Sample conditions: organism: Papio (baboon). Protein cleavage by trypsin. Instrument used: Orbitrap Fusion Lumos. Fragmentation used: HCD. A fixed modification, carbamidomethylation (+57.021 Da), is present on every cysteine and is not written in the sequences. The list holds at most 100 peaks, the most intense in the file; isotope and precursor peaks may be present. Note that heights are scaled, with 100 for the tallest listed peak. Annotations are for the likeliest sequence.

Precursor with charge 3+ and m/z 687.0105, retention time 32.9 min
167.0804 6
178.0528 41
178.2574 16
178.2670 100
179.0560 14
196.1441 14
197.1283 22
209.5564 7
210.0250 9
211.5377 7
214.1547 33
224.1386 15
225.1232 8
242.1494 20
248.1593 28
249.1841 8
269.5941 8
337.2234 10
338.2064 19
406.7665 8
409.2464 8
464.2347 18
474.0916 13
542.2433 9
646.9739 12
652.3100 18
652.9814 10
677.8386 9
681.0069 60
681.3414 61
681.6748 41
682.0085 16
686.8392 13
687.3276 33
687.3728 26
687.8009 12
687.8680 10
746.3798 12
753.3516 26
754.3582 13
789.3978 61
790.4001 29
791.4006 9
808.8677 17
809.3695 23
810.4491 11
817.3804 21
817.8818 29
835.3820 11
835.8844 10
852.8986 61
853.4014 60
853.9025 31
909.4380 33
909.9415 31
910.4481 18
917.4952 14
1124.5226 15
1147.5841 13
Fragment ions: y2 248.1593; y4 464.2347; y7 789.3978; y8 917.4952; y10 1147.5841; y13^2+ 753.3516; y14^2+ 817.3804; y15^2+ 852.8986; y16^2+ 909.4380; b2 242.1494; y14-17^2+ 808.8677; b2-18 224.1386; b2-17 225.1232; b3-18 337.2234; b3-17 338.2064; b4-17 409.2464; b10-18 1124.5226; a2 214.1547; precursor-18^3+ 681.0069; internal PIDSE 542.2433; precursor-18^3+ M+1 681.3414; precursor-18^3+ M+2 681.6748; precursor-18^3+ M+3 682.0085; y7 M+1 790.4001; y7 M+2 791.4006; y14-17^2+ M+1 809.3695; y14^2+ M+1 817.8818; y15^2+ M+1 853.4014; y15^2+ M+2 853.9025; y16^2+ M+1 909.9415; y16^2+ M+2 910.4481
What it could be:
1. QLIAQDNETEKPIDSETK - very strong
PTMs: none | Elemental formula: C86H143N23O35 | Monoisotopic mass: 2058.0117 Da | Mass error: -1.0 ppm | Observed mass: 2058.010 Da